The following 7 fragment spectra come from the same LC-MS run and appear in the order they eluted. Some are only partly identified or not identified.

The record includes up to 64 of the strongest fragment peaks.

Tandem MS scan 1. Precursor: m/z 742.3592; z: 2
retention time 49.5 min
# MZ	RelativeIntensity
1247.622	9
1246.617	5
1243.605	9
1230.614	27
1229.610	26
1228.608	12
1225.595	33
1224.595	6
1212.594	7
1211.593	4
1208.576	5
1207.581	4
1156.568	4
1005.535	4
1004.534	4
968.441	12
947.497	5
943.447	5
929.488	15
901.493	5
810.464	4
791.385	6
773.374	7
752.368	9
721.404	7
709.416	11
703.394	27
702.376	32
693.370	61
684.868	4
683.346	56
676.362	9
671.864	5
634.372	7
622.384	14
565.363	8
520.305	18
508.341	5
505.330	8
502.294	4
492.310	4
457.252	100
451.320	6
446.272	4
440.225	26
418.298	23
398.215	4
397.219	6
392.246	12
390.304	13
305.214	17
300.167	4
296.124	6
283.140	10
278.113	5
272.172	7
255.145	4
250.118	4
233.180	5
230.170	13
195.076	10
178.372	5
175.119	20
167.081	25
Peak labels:
* 457.25 = y4
* 693.37 = prec-H3PO4++
* 683.35 = y6
* 703.39 = b4-H3PO4
* 440.23 = y4-NH3
* 418.30 = b1
* 175.12 = y1
* 305.21 = cleaved tag
* 929.49 = b6-H3PO4
* 390.30 = a1
* 968.44 = y9-H3PO4
* 283.14 = int. PGQ
* 752.37 = y7-H3PO4
* 505.33 = b2
* 634.37 = b3
Top hit: (+304.21)-ISES(+79.97)PEPGQR
Match confidence: 0.99
Modified residues: a TMTpro tag on the N-terminus and phosphorylation on S4
Error: -0.1 ppm
Matched intensity: 48%
Cleavages seen: 6 of 9

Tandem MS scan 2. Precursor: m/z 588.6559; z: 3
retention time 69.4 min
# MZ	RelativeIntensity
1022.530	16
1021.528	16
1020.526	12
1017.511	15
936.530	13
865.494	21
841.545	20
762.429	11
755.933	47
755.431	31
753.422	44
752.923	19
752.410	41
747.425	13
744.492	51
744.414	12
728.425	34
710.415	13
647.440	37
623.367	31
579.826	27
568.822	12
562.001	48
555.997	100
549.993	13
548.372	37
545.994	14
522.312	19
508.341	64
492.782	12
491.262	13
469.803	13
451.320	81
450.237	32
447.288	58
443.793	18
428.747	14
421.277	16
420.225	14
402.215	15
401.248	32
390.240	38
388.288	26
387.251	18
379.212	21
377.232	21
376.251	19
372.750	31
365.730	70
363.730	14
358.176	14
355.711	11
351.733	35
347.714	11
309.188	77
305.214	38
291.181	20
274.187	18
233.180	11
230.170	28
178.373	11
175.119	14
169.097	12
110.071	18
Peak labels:
* 556.00 = prec-H3PO4+++
* 451.32 = y1
* 309.19 = b3-H3PO4++
* 365.73 = b4-H3PO4++
* 508.34 = y2
* 752.41 = y4
* 305.21 = cleaved tag
* 401.25 = b5-H3PO4++
* 450.24 = b5++
* 623.37 = y3
* 579.83 = b8-H3PO4++
* 865.49 = y5
* 522.31 = b7-H3PO4++
* 358.18 = b3++
* 936.53 = y6
Top hit: (+304.21)-RSS(+79.97)LAIEDGK(+304.21)
Match confidence: 0.80
Lower-ranked matches: (+304.21)-RS(+79.97)SLAIEDGK(+304.21) (0.20)
Positional isomers that this scan does not fully resolve.

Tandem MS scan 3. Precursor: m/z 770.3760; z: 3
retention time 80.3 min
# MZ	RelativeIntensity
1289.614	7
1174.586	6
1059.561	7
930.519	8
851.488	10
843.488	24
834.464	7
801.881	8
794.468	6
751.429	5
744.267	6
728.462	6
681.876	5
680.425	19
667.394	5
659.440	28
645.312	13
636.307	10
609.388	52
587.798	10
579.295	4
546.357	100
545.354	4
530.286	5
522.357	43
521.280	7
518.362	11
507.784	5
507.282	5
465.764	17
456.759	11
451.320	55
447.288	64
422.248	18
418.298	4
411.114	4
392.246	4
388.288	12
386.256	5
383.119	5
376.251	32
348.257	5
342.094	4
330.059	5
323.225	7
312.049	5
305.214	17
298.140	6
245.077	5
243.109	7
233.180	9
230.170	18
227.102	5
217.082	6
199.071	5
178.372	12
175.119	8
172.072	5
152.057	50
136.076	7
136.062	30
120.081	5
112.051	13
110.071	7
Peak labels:
* 546.36 = b3
* 447.29 = b2
* 451.32 = y1
* 609.39 = y3
* 522.36 = y2
* 376.25 = b1
* 659.44 = b4
* 843.49 = b6-H3PO4
* 680.43 = y4
* 305.21 = cleaved tag
* 518.36 = a3
* 851.49 = y6
* 930.52 = b7-H3PO4
* 1059.56 = b8-H3PO4
* 243.11 = int. AGN
* 834.46 = y6-NH3
* 1289.61 = b10-H3PO4
* 794.47 = y5
* 728.46 = b5-H3PO4
* 1174.59 = b9-H3PO4
* 217.08 = int. SE
* 199.07 = int. SE-H2O
* 172.07 = int. GN
* 348.26 = a1
* 245.08 = int. ED
Top hit: (+304.21)-AAVLS(+79.97)DSEDDAGNASAK(+304.21)
Match confidence: 0.98
Modified residues: a TMTpro tag on the N-terminus, phosphorylation on S5 and a TMTpro tag on K17
Error: -0.8 ppm
Matched intensity: 60%
Cleavages seen: 10 of 16

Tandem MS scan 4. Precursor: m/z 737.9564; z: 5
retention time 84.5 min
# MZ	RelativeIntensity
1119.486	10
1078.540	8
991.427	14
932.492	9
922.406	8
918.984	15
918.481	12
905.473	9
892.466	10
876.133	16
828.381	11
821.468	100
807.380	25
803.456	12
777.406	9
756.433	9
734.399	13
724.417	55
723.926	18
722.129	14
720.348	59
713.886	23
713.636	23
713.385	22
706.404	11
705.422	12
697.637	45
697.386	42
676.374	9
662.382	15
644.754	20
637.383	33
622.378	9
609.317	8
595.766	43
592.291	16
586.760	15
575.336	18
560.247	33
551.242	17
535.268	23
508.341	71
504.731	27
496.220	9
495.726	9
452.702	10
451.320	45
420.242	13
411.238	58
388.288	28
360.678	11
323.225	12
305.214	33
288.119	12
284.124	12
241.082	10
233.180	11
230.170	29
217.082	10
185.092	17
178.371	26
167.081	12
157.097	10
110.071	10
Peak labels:
* 821.47 = y5
* 508.34 = y2
* 720.35 = b4
* 411.24 = y5++
* 724.42 = y4
* 451.32 = y1
* 305.21 = cleaved tag
* 637.38 = y3
* 807.38 = b5
* 535.27 = b2
* 185.09 = int. PS
* 592.29 = b3
* 662.38 = int. GDGK(+304.21)
* 991.43 = b7-H3PO4
* 420.24 = b1
* 803.46 = y5-H2O
* 288.12 = int. EAS
* 167.08 = int. PS-H2O
* 706.40 = y4-H2O
* 157.10 = int. PS-CO
* 1119.49 = b8-H3PO4
* 217.08 = int. SE
* 922.41 = b6
Top hit: (+304.21)-DDGQSDS(+79.97)QAVDGDGK(+304.21)TEASEALPSEGK(+304.21)
Match confidence: 0.98
Modified residues: a TMTpro tag on the N-terminus, phosphorylation on S7, a TMTpro tag on K15 and a TMTpro tag on K27
Error: -0.1 ppm
Matched intensity: 49%
Cleavages seen: 11 of 26

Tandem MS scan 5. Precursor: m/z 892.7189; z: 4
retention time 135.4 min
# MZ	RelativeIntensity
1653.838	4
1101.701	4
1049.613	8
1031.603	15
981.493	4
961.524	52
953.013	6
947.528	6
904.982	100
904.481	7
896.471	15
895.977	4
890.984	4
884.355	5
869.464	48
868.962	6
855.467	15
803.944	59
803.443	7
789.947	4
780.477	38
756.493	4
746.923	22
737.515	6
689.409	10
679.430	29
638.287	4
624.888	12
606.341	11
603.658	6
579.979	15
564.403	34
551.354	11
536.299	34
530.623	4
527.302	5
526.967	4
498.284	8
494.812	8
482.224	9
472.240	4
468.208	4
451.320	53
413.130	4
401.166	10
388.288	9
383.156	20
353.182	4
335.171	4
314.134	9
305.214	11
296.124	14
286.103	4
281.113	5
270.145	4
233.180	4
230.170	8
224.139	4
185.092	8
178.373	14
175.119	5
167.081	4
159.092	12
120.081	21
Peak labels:
* 904.98 = b10++
* 803.94 = b8++
* 451.32 = y1
* 961.52 = b11++
* 869.46 = b9++
* 780.48 = y4
* 564.40 = y2
* 536.30 = b8+++
* 679.43 = y3
* 746.92 = b7++
* 120.08 = Imm-F
* 579.98 = b9+++
* 896.47 = b10-NH3++
* 296.12 = int. PSE-H2O
* 624.89 = b5++
* 305.21 = cleaved tag
* 551.35 = b4++
* 689.41 = b6++
* 401.17 = int. PSES
* 314.13 = int. PSE
* 1049.61 = y7-H3PO4
* 185.09 = int. PS
* 494.81 = b3++
* 498.28 = b7+++
* 603.66 = b10+++
* 953.01 = b11-NH3++
* 737.52 = b1
* 895.98 = b10-H2O++
* 167.08 = int. PS-H2O
* 1101.70 = b4
* 981.49 = y15++
Top hit: (+304.21)-K(+304.21)HNLFEDNMALPSESVS(+79.97)SLTDLK(+304.21)
Match confidence: 0.50
Lower-ranked matches: (+304.21)-K(+304.21)HNLFEDNMALPSESVSS(+79.97)LTDLK(+304.21) (0.35); (+304.21)-K(+304.21)HNLFEDNMALPSES(+79.97)VSSLTDLK(+304.21) (0.10); (+304.21)-K(+304.21)HNLFEDNMALPS(+79.97)ESVSSLTDLK(+304.21) (0.05)
Positional isomers that this scan does not fully resolve.

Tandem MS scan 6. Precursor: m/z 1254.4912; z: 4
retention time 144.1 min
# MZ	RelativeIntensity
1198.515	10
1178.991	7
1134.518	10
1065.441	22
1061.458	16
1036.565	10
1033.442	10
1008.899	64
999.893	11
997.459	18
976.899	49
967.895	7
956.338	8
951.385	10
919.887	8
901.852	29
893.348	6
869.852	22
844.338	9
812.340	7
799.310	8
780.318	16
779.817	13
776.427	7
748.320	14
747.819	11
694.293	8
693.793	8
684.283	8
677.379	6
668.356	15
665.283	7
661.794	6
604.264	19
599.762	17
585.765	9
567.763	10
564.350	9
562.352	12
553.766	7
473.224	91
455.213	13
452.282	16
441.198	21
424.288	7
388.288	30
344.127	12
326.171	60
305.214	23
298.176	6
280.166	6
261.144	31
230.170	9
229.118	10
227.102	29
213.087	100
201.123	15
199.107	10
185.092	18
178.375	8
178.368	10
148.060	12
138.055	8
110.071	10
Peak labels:
* 213.09 = int. PD
* 473.22 = y4
* 1008.90 = b15++
* 326.17 = int. DLP
* 261.14 = y2
* 901.85 = b13++
* 227.10 = int. PE
* 305.21 = cleaved tag
* 1065.44 = b16++
* 441.20 = int. PEVD
* 604.26 = y5
* 997.46 = b6-CH4SO
* 185.09 = int. PD-CO
* 599.76 = b7++
* 452.28 = b1
* 1061.46 = b6
* 780.32 = b11++ isotope
* 668.36 = b3
* 201.12 = int. DL-CO
* 455.21 = y4-H2O
* 779.82 = b11++
* 344.13 = int. MPD
* 562.35 = int. EK(+304.21)
* 148.06 = y1
* 999.89 = b15-H2O++
* 951.39 = b14++
* 1134.52 = b7-CH4SO
* 229.12 = int. DL
* 199.11 = int. PE-CO
* 110.07 = Imm-H
* 1036.57 = y6
* 1198.52 = b7
* 844.34 = b12++
* 564.35 = int. K(+304.21)M
* 694.29 = b9++ isotope
* 693.79 = b9++
* 665.28 = b8++
* 424.29 = a1
* 776.43 = int. K(+304.21)MPD
* 677.38 = int. DEK(+304.21)
Top hit: (+304.21)-FSEM(+15.99)MDHMGGDEDVDLPEVDGADDDS(+79.97)QDS(+79.97)DDEK(+304.21)MPDLE
Match confidence: 0.55
Lower-ranked matches: (+304.21)-FSEMM(+15.99)DHMGGDEDVDLPEVDGADDDS(+79.97)QDS(+79.97)DDEK(+304.21)MPDLE (0.35)
Positional isomers that this scan does not fully resolve.

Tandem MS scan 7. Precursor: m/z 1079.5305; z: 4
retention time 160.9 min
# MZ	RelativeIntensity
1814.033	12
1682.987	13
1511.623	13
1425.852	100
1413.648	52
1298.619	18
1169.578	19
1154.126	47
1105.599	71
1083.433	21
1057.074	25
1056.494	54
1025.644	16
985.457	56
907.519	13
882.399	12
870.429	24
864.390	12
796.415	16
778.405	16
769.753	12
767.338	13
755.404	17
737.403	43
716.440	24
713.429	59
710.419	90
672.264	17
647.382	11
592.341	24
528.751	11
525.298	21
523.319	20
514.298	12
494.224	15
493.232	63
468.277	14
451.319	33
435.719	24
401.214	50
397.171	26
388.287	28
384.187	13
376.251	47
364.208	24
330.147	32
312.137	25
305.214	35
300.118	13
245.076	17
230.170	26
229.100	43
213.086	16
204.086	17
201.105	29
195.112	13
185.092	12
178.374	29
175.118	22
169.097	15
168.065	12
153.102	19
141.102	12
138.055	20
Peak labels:
* 1425.85 = y9
* 710.42 = y6
* 1105.60 = y17++
* 713.43 = y9++
* 985.46 = b6-H3PO4
* 1056.49 = b7-H3PO4
* 1413.65 = b10-H3PO4
* 401.21 = y3
* 1154.13 = y18++
* 376.25 = b1
* 229.10 = int. PM
* 737.40 = y17+++
* 305.21 = cleaved tag
* 330.15 = int. PMT
* 201.11 = int. PM-CO
* 397.17 = int. PPSD
* 312.14 = int. PMT-H2O
* 1057.07 = y16++
* 870.43 = b5-H3PO4
* 716.44 = int. PWK(+304.21)
* 592.34 = b3-H3PO4
* 175.12 = y1
* 1083.43 = b6
* 523.32 = b2
* 1169.58 = b8-H3PO4
* 1298.62 = b9-H3PO4
* 245.08 = int. ED
* 755.40 = b4-H3PO4
* 213.09 = int. DP
* 1025.64 = int. PWK(+304.21)PVI
* 494.22 = int. PPPSD
* 169.10 = int. PA
* 907.52 = y13++
* 300.12 = int. PSD
* 384.19 = y3-NH3
* 1682.99 = y12
* 1511.62 = b10
* 195.11 = int. PP
* 769.75 = y18+++
* 185.09 = int. PS
* 141.10 = int. PA-CO
* 1814.03 = y13
* 514.30 = y4
Top hit: (+304.21)-AFS(+79.97)YDDALEDPAPMTPPPSDMGSIPWK(+304.21)PVIPER
Match confidence: 0.99
Modified residues: a TMTpro tag on the N-terminus, phosphorylation on S3 and a TMTpro tag on K27
Error: +0.3 ppm
Matched intensity: 75%
Cleavages seen: 14 of 32

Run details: Organism of origin: Mus musculus. Sample details: material: pancreas tissue; extract: phosphopeptide enrichment (Fe-NTA). Digestion protease: trypsin. Measured on Orbitrap Fusion Lumos (HCD).